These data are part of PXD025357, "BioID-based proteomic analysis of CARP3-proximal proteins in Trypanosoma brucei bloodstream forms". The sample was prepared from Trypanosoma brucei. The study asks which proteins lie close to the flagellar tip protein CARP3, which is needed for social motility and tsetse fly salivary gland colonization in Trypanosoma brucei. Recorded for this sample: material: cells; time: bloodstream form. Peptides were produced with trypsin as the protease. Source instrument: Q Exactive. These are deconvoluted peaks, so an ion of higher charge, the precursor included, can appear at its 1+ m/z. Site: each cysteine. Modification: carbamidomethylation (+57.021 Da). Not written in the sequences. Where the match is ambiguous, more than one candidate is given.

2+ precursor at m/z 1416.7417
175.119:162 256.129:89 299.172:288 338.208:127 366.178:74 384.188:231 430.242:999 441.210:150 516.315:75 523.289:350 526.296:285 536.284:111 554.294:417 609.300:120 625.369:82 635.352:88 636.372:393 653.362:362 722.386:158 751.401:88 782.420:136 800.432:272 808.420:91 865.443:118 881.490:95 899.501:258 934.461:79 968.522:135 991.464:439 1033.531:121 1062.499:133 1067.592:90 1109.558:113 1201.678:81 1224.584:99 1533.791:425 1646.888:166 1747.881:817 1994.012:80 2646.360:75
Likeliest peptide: SVPGTQGIVFVPAFSGLLAPYWDPSAR (prob. 90%)
Modified residues: none; Chemical formula: C134H198N32O36; Share of listed intensity explained: 53%; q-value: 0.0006; Protein match: Glycerol kinase, glycosomal (GK, Q9NJP9); Protein's organism: Trypanosoma brucei; Stretches of unproven order: S1-V2, P3-V9, F10-V11, P12-L18, P20-D23, P24-A26
Fragment matches: y1 at 175.119; PGT internal at 256.129; QGI internal at 299.172; PGTQ internal at 384.188; y4 at 430.242; PGTQG internal at 441.210; PGTQGI internal at 554.294; b7-H2O at 609.300; b8-H2O at 722.386; y16-H2O^2 at 865.443; b10-H2O at 968.522; y8 at 991.464; y9 at 1062.499; b11-H2O at 1067.592; y16 at 1747.881; y18 at 1994.012; y25 at 2646.360